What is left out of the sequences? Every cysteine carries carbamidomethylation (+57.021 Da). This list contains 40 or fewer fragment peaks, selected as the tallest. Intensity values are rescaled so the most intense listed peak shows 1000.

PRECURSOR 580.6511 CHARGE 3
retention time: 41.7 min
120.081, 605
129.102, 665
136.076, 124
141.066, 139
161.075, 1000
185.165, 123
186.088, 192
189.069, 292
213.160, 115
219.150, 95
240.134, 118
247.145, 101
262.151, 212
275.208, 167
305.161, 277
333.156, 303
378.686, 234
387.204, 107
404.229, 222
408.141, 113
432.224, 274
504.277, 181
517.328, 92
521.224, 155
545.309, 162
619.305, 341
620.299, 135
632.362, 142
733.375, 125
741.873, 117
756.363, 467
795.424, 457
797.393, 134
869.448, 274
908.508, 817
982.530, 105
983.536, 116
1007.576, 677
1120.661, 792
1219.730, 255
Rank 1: GMGGAFVLVLYDEIKK
Match confidence: 50%
Alternatives: GMGGAFVLVLYDELKK (50%)
Mass alone cannot separate the I and L versions.
Fragment annotation (top candidate):
immonium F 120.081
y1-H2O 129.102
immonium Y 136.076
a2 161.075
internal-VL-CO 185.165
internal-GGA 186.088
b2 189.069
internal-VL 213.160
internal-FV-CO 219.150
internal-FV 247.145
y2 275.208
internal-GGAF 333.156
internal-YDE 408.141
internal-LYDE 521.224
y5 632.362
b8 733.375
y6 795.424
y7 908.508
y8 1007.576
y9 1120.661
y10 1219.730
Probable co-eluting peptide: KQELEEILHDLESR, 3+, precursor 580.30. Ions: y2 262.151, y4 504.277, y5 619.305, y6 756.363, y7 869.448, y8 982.530, b8 983.536

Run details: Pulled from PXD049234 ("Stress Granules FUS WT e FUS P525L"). Sample species: Homo sapiens. Recorded for this sample: material: stress granule immunoprecipitate; genotype: FUS wild type; treatment: anti-GFP pull-down (GFP-G3BP1); stress: sodium arsenite 0.5 mM. The protease here was trypsin. Acquired on Orbitrap Exploris 480 with HCD.